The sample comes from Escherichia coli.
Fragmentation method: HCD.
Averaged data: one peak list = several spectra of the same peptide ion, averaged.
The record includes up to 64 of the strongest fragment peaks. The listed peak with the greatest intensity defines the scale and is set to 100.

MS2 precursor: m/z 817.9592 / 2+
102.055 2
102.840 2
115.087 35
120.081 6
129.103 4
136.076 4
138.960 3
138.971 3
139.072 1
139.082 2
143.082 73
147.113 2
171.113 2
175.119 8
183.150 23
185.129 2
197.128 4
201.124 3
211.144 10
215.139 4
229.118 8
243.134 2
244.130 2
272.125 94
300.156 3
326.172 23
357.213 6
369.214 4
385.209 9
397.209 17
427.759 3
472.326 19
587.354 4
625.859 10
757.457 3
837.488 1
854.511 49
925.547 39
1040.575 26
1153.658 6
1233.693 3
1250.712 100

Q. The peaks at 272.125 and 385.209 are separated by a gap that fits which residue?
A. The spacing of 113.084 matches leucine or isoleucine (L/I), whose residue mass is 113.084.

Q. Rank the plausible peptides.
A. [Carbamyl]-VEIPIDAPGIDALLR (confidence 0.99)

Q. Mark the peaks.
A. 102.055 [Imm-E]; 115.087 [a1]; 143.082 [b1]; 171.113 [internal GI]; 175.119 [y1]; 183.150 [internal IP-CO]; 185.129 [internal AL]; 201.124 [internal ID-CO]; 211.144 [internal IP]; 215.139 [internal EI-CO]; 229.118 [internal ID]; 243.134 [internal EI]; 244.130 [a2]; 272.125 [b2]; 300.156 [internal IDA]; 326.172 [internal PID]; 357.213 [a3]; 385.209 [b3]; 397.209 [internal PIDA]; 427.759 [y8++]; 472.326 [y4]; 587.354 [y5]; 625.859 [y12++]; 757.457 [y7]; 837.488 [y8-NH3]; 854.511 [y8]; 925.547 [y9]; 1040.575 [y10]; 1153.658 [y11]; 1233.693 [y12-NH3]; 1250.712 [y12]